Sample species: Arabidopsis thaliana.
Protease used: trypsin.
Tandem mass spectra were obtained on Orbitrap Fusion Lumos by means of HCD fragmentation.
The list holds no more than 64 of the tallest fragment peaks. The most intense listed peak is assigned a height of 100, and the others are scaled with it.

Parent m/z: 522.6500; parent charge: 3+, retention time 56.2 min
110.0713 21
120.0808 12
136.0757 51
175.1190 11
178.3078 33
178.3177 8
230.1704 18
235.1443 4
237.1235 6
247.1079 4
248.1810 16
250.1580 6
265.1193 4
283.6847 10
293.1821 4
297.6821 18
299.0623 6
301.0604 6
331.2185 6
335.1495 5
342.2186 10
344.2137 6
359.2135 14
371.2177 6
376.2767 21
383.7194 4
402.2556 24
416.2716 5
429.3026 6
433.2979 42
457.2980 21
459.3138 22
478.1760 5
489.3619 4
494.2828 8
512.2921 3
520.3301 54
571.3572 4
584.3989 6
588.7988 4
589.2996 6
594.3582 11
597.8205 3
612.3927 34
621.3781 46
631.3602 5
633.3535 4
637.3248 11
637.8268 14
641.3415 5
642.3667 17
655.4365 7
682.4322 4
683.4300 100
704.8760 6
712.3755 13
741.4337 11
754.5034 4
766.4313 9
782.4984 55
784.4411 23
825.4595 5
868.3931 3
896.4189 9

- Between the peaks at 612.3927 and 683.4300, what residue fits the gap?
  Spacing 71.0373 -> alanine (A), residue mass 71.0371.

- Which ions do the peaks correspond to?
  * 376.2767 = y1
* 433.2979 = y2
* 520.3301 = y3
* 621.3781 = y4
* 784.4411 = y5
* 331.2185 = b1
* 402.2556 = b2
* 612.3927 = b4
* 683.4300 = b5
* 782.4984 = b6
* 416.2716 = y2-NH3
* 766.4313 = y5-H2O
* 383.7194 = y5-H2O^2
* 584.3989 = a4
* 655.4365 = a5
* 754.5034 = a6
* 237.1235 = internal YT-CO
* 247.1079 = internal YT-H2O
* 265.1193 = internal YT
* 136.0757 = imm. Y
* 230.1704 = whole tag

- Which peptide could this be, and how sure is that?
    [+229.1629]-TAPIAVYTSGK[+229.1629] (confidence 0.99)

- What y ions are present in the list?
  y1, y2, y3, y4 and y5.

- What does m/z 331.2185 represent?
  The signal at m/z 331.2185 is annotated b1: the first residue (T), charge 1+.

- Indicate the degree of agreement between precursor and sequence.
  The mass error is +3.3 ppm, as the calculated m/z is 522.6483.

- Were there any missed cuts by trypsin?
  Count: 0.